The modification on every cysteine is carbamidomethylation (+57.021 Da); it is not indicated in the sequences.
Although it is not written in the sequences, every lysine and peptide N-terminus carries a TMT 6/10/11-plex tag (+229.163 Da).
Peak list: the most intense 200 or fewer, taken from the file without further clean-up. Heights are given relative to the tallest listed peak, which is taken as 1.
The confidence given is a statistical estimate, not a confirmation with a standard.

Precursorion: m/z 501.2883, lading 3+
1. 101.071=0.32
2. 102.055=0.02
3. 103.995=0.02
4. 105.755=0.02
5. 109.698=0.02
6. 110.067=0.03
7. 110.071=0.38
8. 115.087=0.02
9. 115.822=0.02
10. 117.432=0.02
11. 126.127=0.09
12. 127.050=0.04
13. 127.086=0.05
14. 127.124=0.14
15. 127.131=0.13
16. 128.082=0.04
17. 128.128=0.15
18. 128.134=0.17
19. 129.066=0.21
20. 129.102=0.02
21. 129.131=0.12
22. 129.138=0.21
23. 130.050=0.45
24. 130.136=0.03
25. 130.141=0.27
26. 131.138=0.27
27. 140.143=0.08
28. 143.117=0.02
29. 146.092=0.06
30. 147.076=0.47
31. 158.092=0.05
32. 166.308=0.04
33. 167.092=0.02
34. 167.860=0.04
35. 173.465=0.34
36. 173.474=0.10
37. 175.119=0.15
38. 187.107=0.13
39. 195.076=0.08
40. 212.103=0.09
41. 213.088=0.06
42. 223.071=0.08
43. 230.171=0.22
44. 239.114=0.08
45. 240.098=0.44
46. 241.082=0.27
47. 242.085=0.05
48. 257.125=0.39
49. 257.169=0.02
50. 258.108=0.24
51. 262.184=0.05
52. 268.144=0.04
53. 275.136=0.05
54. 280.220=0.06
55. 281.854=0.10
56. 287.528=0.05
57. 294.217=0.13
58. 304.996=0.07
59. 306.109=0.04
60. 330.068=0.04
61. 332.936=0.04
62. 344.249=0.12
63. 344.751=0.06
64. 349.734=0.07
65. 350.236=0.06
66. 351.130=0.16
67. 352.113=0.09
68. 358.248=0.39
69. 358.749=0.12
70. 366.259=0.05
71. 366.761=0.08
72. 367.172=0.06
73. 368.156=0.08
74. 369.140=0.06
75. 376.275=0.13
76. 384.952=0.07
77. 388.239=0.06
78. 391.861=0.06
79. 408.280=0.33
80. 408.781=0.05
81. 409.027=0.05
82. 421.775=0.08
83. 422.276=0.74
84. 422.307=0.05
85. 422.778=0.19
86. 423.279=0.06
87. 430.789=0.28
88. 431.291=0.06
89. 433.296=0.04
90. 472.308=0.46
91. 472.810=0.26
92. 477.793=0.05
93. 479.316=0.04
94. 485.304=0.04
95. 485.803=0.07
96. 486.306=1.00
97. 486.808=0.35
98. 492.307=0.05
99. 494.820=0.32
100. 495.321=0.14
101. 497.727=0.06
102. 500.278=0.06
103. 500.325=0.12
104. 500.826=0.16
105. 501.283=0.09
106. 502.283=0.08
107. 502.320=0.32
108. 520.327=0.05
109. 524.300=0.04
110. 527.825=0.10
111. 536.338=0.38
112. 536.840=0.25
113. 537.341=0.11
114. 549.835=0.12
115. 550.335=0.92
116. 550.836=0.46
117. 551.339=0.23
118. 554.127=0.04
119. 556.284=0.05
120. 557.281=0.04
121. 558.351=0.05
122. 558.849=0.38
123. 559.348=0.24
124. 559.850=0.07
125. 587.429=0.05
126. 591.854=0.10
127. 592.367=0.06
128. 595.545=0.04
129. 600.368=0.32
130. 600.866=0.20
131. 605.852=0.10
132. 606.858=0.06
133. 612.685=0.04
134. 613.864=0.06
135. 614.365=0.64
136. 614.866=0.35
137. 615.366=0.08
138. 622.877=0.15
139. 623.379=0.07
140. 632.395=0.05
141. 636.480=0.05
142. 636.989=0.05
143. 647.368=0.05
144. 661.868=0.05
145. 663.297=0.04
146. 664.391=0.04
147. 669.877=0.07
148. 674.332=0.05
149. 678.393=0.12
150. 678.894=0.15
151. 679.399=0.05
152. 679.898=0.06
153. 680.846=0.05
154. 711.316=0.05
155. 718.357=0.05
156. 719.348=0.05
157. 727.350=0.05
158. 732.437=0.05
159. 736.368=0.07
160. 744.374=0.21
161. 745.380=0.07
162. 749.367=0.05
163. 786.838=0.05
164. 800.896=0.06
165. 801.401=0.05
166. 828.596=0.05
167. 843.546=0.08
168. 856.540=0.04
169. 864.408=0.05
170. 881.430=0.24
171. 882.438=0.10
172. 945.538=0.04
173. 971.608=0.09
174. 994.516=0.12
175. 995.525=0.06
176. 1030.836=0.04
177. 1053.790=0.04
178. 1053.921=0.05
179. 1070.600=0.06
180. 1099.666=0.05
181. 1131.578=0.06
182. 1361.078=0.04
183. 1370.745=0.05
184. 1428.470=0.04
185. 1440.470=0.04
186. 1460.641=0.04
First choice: KQQQQQQQ 99%
Elemental formula: C57[13C]8H110N18[15N]2O20 | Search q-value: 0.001 | Neutral mass: 1500.843 Da | Stretches of unproven order: none
Peaks accounted for: b4++ (486.306), b5++ (550.335), b3++ (422.276), b6++ (614.365), y1+ (147.076), b5++ M+1 (550.836), y2-H2O+ (257.125), b2++ (358.248), b6++ M+1 (614.866), b4++ M+1 (486.808), Q immonium (101.071), reporter ion (130.141), reporter ion (131.138), y2-NH3+ (258.108), b5++ M+2 (551.339), cleaved tag (230.171), reporter ion (129.138), y1-H2O+ (129.066), b3++ M+1 (422.778), reporter ion (128.134), b7++ M+1 (678.894), reporter ion (128.128), reporter ion (127.124), reporter ion (127.131), b1++ (294.217), b7++ (678.393), reporter ion (129.131), b2++ M+1 (358.749), b6-NH3++ (605.852), b4+ (971.608), reporter ion (126.127), b6++ M+2 (615.366), b3+ (843.546), b2-NH3++ (349.734), b7-NH3++ (669.877), b2-NH3++ M+1 (350.236), b7++ M+3 (679.898), b3++ M+2 (423.279), y2+ (275.136), b4-NH3++ (477.793), b5+ (1099.666), b7++ M+2 (679.399), b1+ (587.429), reporter ion (130.136)

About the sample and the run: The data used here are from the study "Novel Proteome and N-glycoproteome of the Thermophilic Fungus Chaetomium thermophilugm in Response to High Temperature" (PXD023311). The sample derives from Thermochaetoides thermophila. Experimental condition: strain: CGMCC 3.17990; material: mycelium; medium: CCM medium; time: 3 days growth; temperature: 30, 50 and 55 °C mixed in one TMT set; fraction: 1. Proteins were subjected to digestion with trypsin. The fragmentation method was HCD, and the measurements were made on Q Exactive Plus.